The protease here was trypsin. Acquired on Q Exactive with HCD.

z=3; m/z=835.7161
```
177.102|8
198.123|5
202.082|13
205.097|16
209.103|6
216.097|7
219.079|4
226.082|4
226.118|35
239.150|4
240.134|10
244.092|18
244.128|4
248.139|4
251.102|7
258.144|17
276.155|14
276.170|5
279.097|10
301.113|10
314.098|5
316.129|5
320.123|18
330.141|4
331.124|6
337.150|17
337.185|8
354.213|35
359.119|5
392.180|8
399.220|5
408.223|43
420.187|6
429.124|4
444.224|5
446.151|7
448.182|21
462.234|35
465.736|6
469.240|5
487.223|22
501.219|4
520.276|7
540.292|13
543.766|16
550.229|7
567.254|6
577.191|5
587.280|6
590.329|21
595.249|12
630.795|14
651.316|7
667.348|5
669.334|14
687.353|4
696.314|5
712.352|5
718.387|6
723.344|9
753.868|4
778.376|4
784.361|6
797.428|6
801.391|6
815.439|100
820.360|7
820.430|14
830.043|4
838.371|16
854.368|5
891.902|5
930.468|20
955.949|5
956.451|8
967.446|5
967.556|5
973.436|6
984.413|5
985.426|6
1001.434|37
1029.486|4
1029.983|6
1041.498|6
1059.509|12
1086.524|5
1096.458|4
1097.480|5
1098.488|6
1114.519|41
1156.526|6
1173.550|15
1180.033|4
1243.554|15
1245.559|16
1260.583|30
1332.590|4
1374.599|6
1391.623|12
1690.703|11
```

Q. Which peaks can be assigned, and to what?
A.
276.155: y2 +EK
462.234: y3 +W
590.329: y4 +K
718.387: y5 +Q
815.439: y6 +P
408.223: y6 2+
930.468: y7 +D
465.736: y7 2+
1059.509: y8 +E
1173.550: y9 +N
587.280: y9 2+
1260.583: y10 +S
630.795: y10 2+
1391.623: y11 +M
696.314: y11 2+
891.902: y14 2+ +DYL
955.949: y15 2+ +K
1029.486: y16 2+ +F
205.097: b2 +FG
320.123: b3 +D
448.182: b4 +Q
595.249: b5 +F
723.344: b6 +K
838.371: b7 +D
1001.434: b8 +Y
501.219: b8 2+
1114.519: b9 +L
1245.559: b10 +M
1332.590: b11 +S
1690.703: b14 +NED
258.144: y2-H2O
444.224: y3-H2O
797.428: y6-H2O
399.220: y6-H2O 2+
1041.498: y8-H2O
1156.526: y9-NH3
1243.554: y10-NH3
1374.599: y11-NH3
820.360: b7-H2O
984.413: b8-NH3
177.102: a2
420.187: a4
567.254: a5
973.436: a8
1086.524: a9
830.043: precursor-NH3 3+
198.123: internal-PQ-CO
202.082: internal-SN
216.097: internal-DQ-CO
219.079: internal-MS
226.118: internal-PQ
244.092: internal-DQ
244.128: internal-KD
251.102: internal-DY-CO
276.170: internal-FK
279.097: internal-DY
301.113: internal-GDQ
316.129: internal-WE
331.124: internal-SNE
354.213: internal-PQK
359.119: internal-NED
392.180: internal-DYL
446.151: internal-SNED
469.240: internal-DPQK
520.276: internal-KDYL
540.292: internal-PQKW
669.334: internal-PQKWE
956.451: y15 2+ 13C
1029.983: y16 2+ 13C

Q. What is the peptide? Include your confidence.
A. FGDQFKDYLMSNEDPQKWEK - 99%

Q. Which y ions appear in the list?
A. y2, y3, y4, y5, y6, y7, y8, y9, y10, y11, y14, y15 and y16.

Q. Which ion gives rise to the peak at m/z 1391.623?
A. m/z 1391.623 is assigned as y11, that is, the last 11 residues (MSNEDPQKWEK), charge 1+.

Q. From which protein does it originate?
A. Extracellular solute-binding protein family 1 (Cst_c26520, L7VS50, Thermoclostridium stercorarium), residues 405 to 424.

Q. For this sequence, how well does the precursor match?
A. Calc. m/z 835.7179, error -2.1 ppm.